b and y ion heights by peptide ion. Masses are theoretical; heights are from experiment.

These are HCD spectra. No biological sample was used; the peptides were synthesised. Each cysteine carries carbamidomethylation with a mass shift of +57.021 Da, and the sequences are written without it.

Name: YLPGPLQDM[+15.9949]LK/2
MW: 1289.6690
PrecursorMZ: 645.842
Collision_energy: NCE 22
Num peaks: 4
277.155 5 b2
507.768 100 y9 2+
860.455 1 y7
1014.529 9 y9

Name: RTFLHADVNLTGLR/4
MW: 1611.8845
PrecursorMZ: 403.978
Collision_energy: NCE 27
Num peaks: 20
175.119 13 y1
223.640 4 y4 2+
288.203 5 y2
328.187 14 b5 2+
345.224 77 y3
363.706 8 b6 2+
405.224 4 b3
421.219 88 b7 2+
423.563 2 b11 3+
446.272 56 y4
470.754 40 b8 2+
518.309 19 b4
527.775 100 b9 2+
559.356 6 y5
584.317 9 b10 2+
655.367 9 b5
726.405 3 b6
841.432 4 b7
940.500 2 b8
1054.543 3 b9

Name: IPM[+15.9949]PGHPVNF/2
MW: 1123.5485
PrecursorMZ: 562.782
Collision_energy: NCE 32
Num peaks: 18
166.086 79 y1
211.144 12 b2
280.129 42 y2
358.180 7 b3
373.686 10 b7 2+
384.195 4 y7 2+
423.221 8 b8 2+
476.250 49 y4
480.242 13 b9 2+
506.239 100 y9 2+
613.309 8 y5
649.313 36 b6
670.331 5 y6
746.365 4 b7
767.383 96 y7
914.419 18 y8
959.477 4 b9
1011.472 14 y9

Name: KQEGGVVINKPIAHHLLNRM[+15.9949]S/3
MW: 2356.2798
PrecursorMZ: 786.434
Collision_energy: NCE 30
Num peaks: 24
257.161 25 b2
386.203 38 b3
512.261 25 y8 2+
547.780 25 y9 2+
599.315 38 b6
636.313 38 y5
652.848 63 y11 2+
698.383 38 b7
716.896 38 y12 2+
736.423 25 b14 2+
749.397 38 y6
773.917 38 y13 2+
804.952 25 b15 2+
811.467 25 b8
830.459 38 y14 2+
879.993 38 y15 2+
886.456 63 y7
958.038 12 y17 2+
986.549 63 y18 2+
1023.515 25 y8
1051.070 100 y19 2+
1053.605 25 b10
1094.552 25 y9
1304.689 25 y11

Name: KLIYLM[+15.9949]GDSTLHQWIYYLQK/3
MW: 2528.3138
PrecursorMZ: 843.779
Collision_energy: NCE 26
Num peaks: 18
147.113 60 y1
242.186 40 b2
275.171 40 y2
355.270 40 b3
388.255 20 y3
694.866 40 b12 2+
758.895 40 b13 2+
790.417 40 y12 2+
908.477 40 b15 2+
949.959 40 y15 2+
990.008 40 b16 2+
1006.501 60 y16 2+
1013.545 40 y7
1071.540 40 b17 2+
1088.033 60 y17 2+
1141.604 40 y8
1144.575 100 y18 2+
1201.117 60 y19 2+

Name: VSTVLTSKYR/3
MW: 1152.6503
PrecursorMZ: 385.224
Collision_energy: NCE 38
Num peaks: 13
175.119 42 y1
187.108 8 b2
277.158 4 y4 2+
288.155 6 b3
327.682 11 y5 2+
338.182 17 y2
384.224 7 y6 2+
433.758 2 y7 2+
466.277 14 y3
553.309 49 y4
654.357 100 y5
767.441 85 y6
866.509 20 y7

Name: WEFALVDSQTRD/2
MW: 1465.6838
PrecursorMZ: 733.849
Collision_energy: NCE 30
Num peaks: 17
290.146 4 y2
316.129 100 b2
391.194 7 y3
463.198 32 b3
467.235 2 y8 2+
519.252 6 y4
534.235 16 b4
576.288 2 y10 2+
606.284 51 y5
647.319 8 b5
721.311 74 y6
746.387 2 b6
820.380 90 y7
933.464 69 y8
1004.501 54 y9
1151.569 88 y10
1280.612 15 y11

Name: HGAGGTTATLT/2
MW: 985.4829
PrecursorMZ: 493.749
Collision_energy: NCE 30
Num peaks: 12
120.066 62 y1
195.088 15 b2
233.150 34 y2
291.635 8 b7 2+
327.154 15 b8 2+
377.678 38 b9 2+
481.215 25 b6
582.263 43 b7
653.300 68 b8
754.348 100 b9
849.431 8 y10
867.432 9 b10

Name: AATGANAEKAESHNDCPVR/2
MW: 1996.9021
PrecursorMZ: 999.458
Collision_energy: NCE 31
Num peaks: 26
175.119 14 y1
301.151 12 b4
371.240 31 y3
486.231 8 b6
531.271 100 y4
557.268 11 b7
686.310 13 b8
756.847 8 y13 2+
760.341 23 y6
813.868 11 y14 2+
849.387 11 y15 2+
877.897 28 y16 2+
885.442 18 b10
897.400 26 y7
928.421 35 y17 2+
984.432 51 y8
1014.485 15 b11
1113.474 40 y9
1184.511 70 y10
1238.576 9 b13
1312.606 36 y11
1441.649 26 y12
1467.646 32 b15
1512.686 16 y13
1626.729 13 y14
1627.677 15 b16

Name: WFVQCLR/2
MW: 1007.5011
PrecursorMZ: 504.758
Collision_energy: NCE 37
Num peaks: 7
175.119 22 y1
288.203 6 y2
334.155 10 b2
448.234 17 y3
576.292 44 y4
675.361 100 y5
822.429 78 y6

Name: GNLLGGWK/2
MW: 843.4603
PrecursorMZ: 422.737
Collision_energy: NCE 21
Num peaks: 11
147.113 5 y1
172.072 47 b2
285.156 36 b3
333.192 3 y2
337.205 6 y6 2+
390.214 5 y3
394.227 2 y7 2+
398.240 5 b4
447.235 100 y4
560.319 61 y5
673.403 36 y6

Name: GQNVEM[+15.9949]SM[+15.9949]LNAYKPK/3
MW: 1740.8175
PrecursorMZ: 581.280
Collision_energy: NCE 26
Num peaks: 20
186.087 49 b2
244.166 24 y2
300.130 15 b3
303.684 1 y5 2+
360.706 2 y6 2+
372.261 6 y3
399.199 8 b4
417.248 2 y7 2+
490.765 1 y8 2+
534.281 6 y9 2+
535.324 8 y4
606.361 10 y5
607.799 12 y10 2+
672.320 52 y11 2+
720.404 12 y6
721.855 28 y12 2+
778.876 100 y13 2+
833.488 6 y7
1067.555 3 y9
1343.633 1 y11

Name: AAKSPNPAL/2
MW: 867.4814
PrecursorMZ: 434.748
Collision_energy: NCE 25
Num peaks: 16
132.102 6 y1
143.081 6 b2
203.139 1 y2
271.176 2 b3
285.156 15 b6 2+
300.192 20 y3
333.682 62 b7 2+
358.208 4 b4
369.201 18 b8 2+
511.287 2 y5
569.304 100 b6
598.320 2 y6
666.357 1 b7
726.414 13 y7
737.394 8 b8
797.452 3 y8